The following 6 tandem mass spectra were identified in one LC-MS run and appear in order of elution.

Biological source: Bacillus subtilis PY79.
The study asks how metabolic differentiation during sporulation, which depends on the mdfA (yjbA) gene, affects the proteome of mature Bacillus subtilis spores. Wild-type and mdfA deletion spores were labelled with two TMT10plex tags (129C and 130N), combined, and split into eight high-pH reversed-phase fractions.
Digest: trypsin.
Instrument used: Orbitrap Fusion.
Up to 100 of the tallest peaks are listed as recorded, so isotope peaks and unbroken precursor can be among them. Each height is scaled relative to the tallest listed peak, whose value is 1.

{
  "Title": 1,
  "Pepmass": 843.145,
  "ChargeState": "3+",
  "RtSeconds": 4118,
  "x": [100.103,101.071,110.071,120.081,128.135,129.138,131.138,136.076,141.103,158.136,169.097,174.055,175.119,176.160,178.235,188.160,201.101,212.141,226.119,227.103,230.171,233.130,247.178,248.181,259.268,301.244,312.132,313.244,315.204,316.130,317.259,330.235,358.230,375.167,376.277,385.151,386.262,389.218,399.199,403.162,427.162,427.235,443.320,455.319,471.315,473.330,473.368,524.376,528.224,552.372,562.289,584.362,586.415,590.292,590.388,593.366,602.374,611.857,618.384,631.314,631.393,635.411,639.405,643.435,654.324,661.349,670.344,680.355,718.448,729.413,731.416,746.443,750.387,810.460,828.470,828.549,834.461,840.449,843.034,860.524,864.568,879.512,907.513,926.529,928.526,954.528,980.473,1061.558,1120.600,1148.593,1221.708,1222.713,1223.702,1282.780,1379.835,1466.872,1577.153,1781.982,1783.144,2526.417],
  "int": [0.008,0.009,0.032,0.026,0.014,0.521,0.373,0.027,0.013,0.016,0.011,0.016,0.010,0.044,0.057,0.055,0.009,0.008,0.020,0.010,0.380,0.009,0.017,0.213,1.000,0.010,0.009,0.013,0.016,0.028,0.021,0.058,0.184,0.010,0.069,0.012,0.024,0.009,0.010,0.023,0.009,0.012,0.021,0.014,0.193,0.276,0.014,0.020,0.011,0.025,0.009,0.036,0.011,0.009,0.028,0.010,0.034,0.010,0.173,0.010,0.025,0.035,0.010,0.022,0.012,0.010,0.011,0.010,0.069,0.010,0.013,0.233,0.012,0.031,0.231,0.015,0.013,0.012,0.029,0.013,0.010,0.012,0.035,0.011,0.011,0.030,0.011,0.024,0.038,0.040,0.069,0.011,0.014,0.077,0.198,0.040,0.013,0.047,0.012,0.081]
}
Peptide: [TMT6plex]-QLFQPW[Dioxidation]SPPK[TMT6plex]PEEPK[TMT6plex]
Est. probability: 90%
Fragment ions: 376.277 = y1, 473.330 = y2, 602.374 = y3, 731.416 = y4, 828.470 = y5, 593.366 = y6 2+, 1282.780 = y7, 1379.835 = y8, 1466.872 = y9, 1781.982 = y11, 358.230 = b1, 471.315 = b2, 618.384 = b3, 746.443 = b4, 1061.558 = b6, 1148.593 = b7, 455.319 = y2-H2O, 584.362 = y3-H2O, 810.460 = y5-H2O, 834.461 = y10-NH3 2+, 729.413 = b4-NH3, 954.528 = b12-H2O 2+, 330.235 = a1, 443.320 = a2, 590.388 = a3, 718.448 = a4, 1120.600 = a7, 226.119 = QP internal, 227.103 = PE internal, 316.130 = PW[Dioxidation] internal, 385.151 = PW[Dioxidation]S-H2O internal, 389.218 = LFQ internal, 403.162 = PW[Dioxidation]S internal, 552.372 = PPK[TMT6plex] internal, 639.405 = SPPK[TMT6plex] internal, 907.513 = PPK[TMT6plex]PEE internal, 101.071 = Imm-Q, 120.081 = Imm-F, 230.171 = cleaved tag, 128.135 = reporter ion, 129.138 = reporter ion, 131.138 = reporter ion

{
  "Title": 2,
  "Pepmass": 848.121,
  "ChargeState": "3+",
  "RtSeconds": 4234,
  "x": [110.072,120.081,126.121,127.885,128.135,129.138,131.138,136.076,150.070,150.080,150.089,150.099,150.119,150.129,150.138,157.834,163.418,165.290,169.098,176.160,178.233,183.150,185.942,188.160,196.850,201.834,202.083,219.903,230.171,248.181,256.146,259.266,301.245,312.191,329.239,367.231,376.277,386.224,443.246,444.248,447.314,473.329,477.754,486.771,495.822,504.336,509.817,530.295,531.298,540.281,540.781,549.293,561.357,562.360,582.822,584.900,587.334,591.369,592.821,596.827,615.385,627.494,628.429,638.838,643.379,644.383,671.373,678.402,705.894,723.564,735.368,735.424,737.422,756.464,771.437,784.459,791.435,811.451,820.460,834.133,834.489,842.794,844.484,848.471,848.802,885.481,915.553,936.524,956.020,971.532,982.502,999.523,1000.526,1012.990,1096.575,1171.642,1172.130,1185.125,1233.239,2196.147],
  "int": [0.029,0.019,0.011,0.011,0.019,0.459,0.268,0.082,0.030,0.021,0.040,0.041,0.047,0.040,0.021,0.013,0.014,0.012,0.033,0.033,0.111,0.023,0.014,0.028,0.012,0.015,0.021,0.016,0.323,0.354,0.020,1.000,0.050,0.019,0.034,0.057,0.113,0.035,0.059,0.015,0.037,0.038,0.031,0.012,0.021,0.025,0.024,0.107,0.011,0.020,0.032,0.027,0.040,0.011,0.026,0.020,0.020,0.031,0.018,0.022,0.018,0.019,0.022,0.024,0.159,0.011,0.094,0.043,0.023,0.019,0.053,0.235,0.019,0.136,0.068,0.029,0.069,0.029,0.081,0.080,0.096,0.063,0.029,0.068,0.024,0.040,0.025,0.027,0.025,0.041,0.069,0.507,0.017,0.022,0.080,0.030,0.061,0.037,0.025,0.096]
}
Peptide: [TMT6plex]-HYIQNNPLTSFYVGSSQK[TMT6plex] with an M+1 precursor
Est. probability: 99%
Fragment ions: 376.277 = y1, 504.336 = y2, 591.369 = y3, 678.402 = y4, 735.424 = y5, 834.489 = y6, 367.231 = b1, 530.295 = b2, 643.379 = b3, 771.437 = b4, 386.224 = b4 2+, 885.481 = b5, 443.246 = b5 2+, 999.523 = b6, 1096.575 = b7, 982.502 = b6-NH3, 540.281 = b7-NH3 2+, 596.827 = b8-NH3 2+, 615.385 = a3, 971.532 = a6, 312.191 = PLT internal, 110.072 = Imm-H, 120.081 = Imm-F, 136.076 = Imm-Y, 230.171 = cleaved tag, 126.121 = reporter ion, 128.135 = reporter ion, 129.138 = reporter ion, 131.138 = reporter ion, 531.298 = b2 isotope, 540.781 = b7-NH3 2+ isotope, 644.383 = b3 isotope, 1000.526 = b6 isotope

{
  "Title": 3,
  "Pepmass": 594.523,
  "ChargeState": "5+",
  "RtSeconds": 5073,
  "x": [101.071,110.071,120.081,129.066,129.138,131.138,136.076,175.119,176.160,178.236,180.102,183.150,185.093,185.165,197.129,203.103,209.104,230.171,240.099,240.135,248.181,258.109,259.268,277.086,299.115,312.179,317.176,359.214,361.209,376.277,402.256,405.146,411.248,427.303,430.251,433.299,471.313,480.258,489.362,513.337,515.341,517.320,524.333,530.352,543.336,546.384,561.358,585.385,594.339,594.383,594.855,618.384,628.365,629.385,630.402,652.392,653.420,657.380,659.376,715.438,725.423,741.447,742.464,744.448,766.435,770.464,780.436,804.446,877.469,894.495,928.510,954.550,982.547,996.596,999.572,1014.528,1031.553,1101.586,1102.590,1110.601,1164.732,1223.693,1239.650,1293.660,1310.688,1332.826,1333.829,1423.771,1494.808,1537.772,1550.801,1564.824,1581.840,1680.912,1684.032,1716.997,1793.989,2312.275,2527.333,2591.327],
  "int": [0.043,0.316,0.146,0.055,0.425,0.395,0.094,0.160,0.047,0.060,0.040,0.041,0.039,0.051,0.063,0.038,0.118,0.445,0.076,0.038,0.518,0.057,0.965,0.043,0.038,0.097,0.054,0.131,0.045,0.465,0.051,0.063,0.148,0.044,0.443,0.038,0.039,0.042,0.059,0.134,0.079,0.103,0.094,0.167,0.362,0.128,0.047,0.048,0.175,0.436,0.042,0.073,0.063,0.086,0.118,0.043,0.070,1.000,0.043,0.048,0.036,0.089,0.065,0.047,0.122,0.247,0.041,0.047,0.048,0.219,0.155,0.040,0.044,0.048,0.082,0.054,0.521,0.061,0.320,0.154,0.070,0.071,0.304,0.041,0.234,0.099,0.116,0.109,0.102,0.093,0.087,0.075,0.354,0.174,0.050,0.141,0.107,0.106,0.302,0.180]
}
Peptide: [TMT6plex]-EALNIM[Oxidation]EQIVSAIAHAHQNQIVHR with an M+1 precursor
Est. probability: 99%
Fragment ions: 175.119 = y1, 312.179 = y2, 411.248 = y3, 524.333 = y4, 652.392 = y5, 766.435 = y6, 894.495 = y7, 1031.553 = y8, 1102.590 = y9, 1239.650 = y10, 1310.688 = y11, 1423.771 = y12, 1494.808 = y13, 1581.840 = y14, 1680.912 = y15, 1793.989 = y16, 359.214 = b1, 430.251 = b2, 543.336 = b3, 657.380 = b4, 770.464 = b5, 1101.586 = b18 2+, 877.469 = y7-NH3, 1014.528 = y8-NH3, 1293.660 = y11-NH3, 1564.824 = y14-NH3, 982.547 = b7-CH4SO, 1110.601 = b8-CH4SO, 1223.693 = b9-CH4SO, 402.256 = a2, 515.341 = a3, 629.385 = a4, 742.464 = a5, 209.104 = AH internal, 240.099 = EQ-H2O internal, 258.109 = EQ internal, 277.086 = M[Oxidation]E internal, 405.146 = M[Oxidation]EQ internal, 101.071 = Imm-Q, 110.071 = Imm-H, 230.171 = cleaved tag, 129.138 = reporter ion, 131.138 = reporter ion

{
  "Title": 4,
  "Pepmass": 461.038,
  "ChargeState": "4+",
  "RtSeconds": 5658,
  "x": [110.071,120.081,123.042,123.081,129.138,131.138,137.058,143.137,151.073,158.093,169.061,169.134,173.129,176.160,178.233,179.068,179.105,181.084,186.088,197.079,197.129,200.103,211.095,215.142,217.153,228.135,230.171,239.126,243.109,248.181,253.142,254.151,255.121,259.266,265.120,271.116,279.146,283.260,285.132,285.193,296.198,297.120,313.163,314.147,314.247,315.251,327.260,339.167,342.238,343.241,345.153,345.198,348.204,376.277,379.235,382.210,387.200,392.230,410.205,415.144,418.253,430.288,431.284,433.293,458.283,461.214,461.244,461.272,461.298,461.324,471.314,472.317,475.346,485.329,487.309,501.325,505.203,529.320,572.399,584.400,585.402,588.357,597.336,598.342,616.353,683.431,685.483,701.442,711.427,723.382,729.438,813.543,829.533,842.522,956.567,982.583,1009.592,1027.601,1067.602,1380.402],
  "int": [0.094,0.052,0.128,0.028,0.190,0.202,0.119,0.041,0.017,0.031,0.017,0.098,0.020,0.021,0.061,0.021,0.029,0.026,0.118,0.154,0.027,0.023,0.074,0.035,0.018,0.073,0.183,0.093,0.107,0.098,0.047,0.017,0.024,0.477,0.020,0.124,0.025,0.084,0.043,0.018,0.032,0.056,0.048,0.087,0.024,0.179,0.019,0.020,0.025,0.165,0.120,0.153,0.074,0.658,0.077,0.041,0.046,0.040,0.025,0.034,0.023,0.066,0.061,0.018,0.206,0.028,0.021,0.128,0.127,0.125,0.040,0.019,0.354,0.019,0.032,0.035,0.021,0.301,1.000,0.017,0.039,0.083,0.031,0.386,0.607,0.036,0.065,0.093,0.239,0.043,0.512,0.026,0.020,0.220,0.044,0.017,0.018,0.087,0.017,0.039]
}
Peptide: [TMT6plex]-DLASILNAGALPVK[TMT6plex] with an M+1 precursor
Est. probability: 99%
Fragment ions: 376.277 = y1, 475.346 = y2, 572.399 = y3, 685.483 = y4, 813.543 = y6, 345.198 = b1, 458.283 = b2, 529.320 = b3, 616.353 = b4, 729.438 = b5, 842.522 = b6, 956.567 = b7, 1027.601 = b8, 598.342 = b4-H2O, 711.427 = b5-H2O, 1009.592 = b8-H2O, 1067.602 = b9-NH3, 430.288 = a2, 501.325 = a3, 588.357 = a4, 701.442 = a5, 158.093 = NA-CO internal, 169.134 = PV-CO internal, 186.088 = NA internal, 197.129 = PV internal, 200.103 = AGA internal, 228.135 = LN internal, 243.109 = NAG internal, 314.147 = NAGA internal, 230.171 = cleaved tag, 129.138 = reporter ion, 131.138 = reporter ion

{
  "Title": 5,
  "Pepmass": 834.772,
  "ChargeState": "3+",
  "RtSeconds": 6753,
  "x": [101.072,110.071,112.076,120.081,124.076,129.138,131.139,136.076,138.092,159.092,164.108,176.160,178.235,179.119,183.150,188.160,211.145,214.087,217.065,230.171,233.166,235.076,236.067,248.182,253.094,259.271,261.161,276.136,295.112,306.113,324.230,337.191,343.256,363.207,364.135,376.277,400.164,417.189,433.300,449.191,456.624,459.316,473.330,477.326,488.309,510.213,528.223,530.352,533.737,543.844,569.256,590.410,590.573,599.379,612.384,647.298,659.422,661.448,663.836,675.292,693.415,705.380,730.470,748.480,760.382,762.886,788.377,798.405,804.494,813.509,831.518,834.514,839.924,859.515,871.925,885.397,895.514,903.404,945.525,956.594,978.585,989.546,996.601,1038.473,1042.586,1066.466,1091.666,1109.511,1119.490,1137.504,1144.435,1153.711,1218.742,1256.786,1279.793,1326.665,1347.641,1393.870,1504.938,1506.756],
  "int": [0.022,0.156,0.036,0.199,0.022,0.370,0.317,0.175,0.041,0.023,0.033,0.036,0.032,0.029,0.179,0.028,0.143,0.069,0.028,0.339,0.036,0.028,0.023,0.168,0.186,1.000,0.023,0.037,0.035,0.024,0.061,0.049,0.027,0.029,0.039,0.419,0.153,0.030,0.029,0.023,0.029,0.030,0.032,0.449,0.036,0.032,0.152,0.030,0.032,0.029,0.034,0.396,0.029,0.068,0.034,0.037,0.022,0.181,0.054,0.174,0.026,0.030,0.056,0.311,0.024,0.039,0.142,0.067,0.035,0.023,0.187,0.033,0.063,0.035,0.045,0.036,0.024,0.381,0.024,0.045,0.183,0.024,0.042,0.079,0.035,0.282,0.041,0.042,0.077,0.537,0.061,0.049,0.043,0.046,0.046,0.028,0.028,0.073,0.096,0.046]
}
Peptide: DHFQFLDYAPILFM[Oxidation]SALTK[TMT6plex]
Est. probability: 99%
Fragment ions: 376.277 = y1, 477.326 = y2, 590.410 = y3, 661.448 = y4, 748.480 = y5, 895.514 = y6, 1042.586 = y7, 253.094 = b2, 400.164 = b3, 528.223 = b4, 675.292 = b5, 788.377 = b6, 903.404 = b7, 1066.466 = b8, 533.737 = b8 2+, 1137.504 = b9, 569.256 = b9 2+, 1347.641 = b11, 459.316 = y2-H2O, 730.470 = y5-H2O, 831.518 = y6-CH4SO, 978.585 = y7-CH4SO, 1091.666 = y8-CH4SO, 510.213 = b4-H2O, 885.397 = b7-H2O, 1119.490 = b9-H2O, 647.298 = a5, 760.382 = a6, 1038.473 = a8, 1109.511 = a9, 183.150 = PI-CO internal, 211.145 = PI internal, 217.065 = M[Oxidation]S-H2O internal, 233.166 = FL-CO internal, 235.076 = M[Oxidation]S internal, 261.161 = FL internal, 276.136 = FQ internal, 295.112 = FM[Oxidation] internal, 306.113 = M[Oxidation]SA internal, 324.230 = PIL internal, 101.072 = Imm-Q, 110.071 = Imm-H, 120.081 = Imm-F, 136.076 = Imm-Y, 230.171 = cleaved tag, 129.138 = reporter ion, 131.139 = reporter ion

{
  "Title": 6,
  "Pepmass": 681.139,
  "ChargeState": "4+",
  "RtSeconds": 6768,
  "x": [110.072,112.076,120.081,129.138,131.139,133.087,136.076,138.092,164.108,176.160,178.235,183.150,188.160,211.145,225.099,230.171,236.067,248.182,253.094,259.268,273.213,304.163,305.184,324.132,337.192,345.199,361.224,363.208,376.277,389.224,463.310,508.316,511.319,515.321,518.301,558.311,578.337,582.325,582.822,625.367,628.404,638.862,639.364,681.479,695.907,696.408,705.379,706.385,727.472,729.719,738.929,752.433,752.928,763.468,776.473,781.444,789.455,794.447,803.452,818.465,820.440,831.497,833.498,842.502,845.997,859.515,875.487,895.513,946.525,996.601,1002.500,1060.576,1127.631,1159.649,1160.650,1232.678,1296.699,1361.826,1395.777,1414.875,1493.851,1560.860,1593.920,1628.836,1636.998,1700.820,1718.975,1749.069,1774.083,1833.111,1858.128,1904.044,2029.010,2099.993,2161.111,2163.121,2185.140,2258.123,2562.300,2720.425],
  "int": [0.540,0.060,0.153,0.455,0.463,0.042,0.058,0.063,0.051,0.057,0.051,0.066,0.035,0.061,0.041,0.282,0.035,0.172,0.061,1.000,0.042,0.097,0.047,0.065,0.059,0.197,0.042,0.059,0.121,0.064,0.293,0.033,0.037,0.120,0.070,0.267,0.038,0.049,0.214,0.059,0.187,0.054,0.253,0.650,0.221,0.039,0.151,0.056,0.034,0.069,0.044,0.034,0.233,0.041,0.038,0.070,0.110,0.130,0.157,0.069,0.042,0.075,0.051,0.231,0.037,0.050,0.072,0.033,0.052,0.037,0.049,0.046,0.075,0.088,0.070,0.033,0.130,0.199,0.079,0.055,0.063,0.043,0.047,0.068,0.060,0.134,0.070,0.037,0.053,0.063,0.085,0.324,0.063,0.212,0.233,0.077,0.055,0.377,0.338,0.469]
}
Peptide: [TMT6plex]-WVLVDLGDVVVHVFHK[TMT6plex]DER with an M+1 precursor
Est. probability: 98%
Fragment ions: 304.163 = y2, 1060.576 = y6, 1159.649 = y7, 1296.699 = y8, 1395.777 = y9, 1593.920 = y11, 515.321 = b2, 628.404 = b3, 727.472 = b4, 842.502 = b5, 1127.631 = b8, 781.444 = b12 2+, 738.929 = y10-H2O 2+, 895.513 = b14-H2O 2+, 110.072 = Imm-H, 120.081 = Imm-F, 230.171 = cleaved tag, 129.138 = reporter ion, 131.139 = reporter ion, 1160.650 = y7 isotope